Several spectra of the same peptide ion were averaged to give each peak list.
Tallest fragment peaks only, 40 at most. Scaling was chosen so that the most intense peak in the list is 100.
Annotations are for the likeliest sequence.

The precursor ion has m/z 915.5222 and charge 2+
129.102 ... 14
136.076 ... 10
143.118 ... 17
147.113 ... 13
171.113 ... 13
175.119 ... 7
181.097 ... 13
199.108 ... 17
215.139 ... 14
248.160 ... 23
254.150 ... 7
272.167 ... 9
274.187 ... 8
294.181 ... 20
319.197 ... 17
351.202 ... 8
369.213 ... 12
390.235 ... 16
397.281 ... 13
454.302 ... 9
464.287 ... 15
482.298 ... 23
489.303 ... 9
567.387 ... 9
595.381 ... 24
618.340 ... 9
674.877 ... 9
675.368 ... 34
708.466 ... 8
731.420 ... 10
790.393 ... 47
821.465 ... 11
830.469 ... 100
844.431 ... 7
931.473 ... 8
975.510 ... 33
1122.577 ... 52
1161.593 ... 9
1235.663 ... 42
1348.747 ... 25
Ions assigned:
| m/z | ion |
|---|---|
| 129.102 | y1-H2O |
| 143.118 | a2 |
| 147.113 | y1 |
| 171.113 | b2 |
| 181.097 | internal PT-H2O |
| 199.108 | internal PT |
| 215.139 | internal TL |
| 248.160 | y2 |
| 319.197 | y3 |
| 351.202 | b4-H2O |
| 369.213 | b4 |
| 390.235 | y4 |
| 454.302 | a5 |
| 464.287 | b5-H2O |
| 482.298 | b5 |
| 489.303 | y5 |
| 567.387 | a6 |
| 595.381 | b6 |
| 618.340 | y6 |
| 674.877 | y12^2+ |
| 675.368 | y7 |
| 708.466 | b7 |
| 731.420 | y13^2+ |
| 821.465 | y15-H2O^2+ |
| 830.469 | y15^2+ |
| 975.510 | y9 |
| 1122.577 | y10 |
| 1235.663 | y11 |
| 1348.747 | y12 |
Best hit: GIPTLLLFK[+58.0055]NGEVAATK [high]
Modifications: carboxymethylation on K9 | Chemical formula: C84H140N20O25 | Calculated mass: 1829.0298 Da | From protein: Thioredoxin 1 (trxA, P0AA25) | Protein's organism: Escherichia coli | Stretches of unproven order: G1-I2, P3-T4, K9-N10

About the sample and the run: The sample was sourced from Escherichia coli. Fragmented using HCD.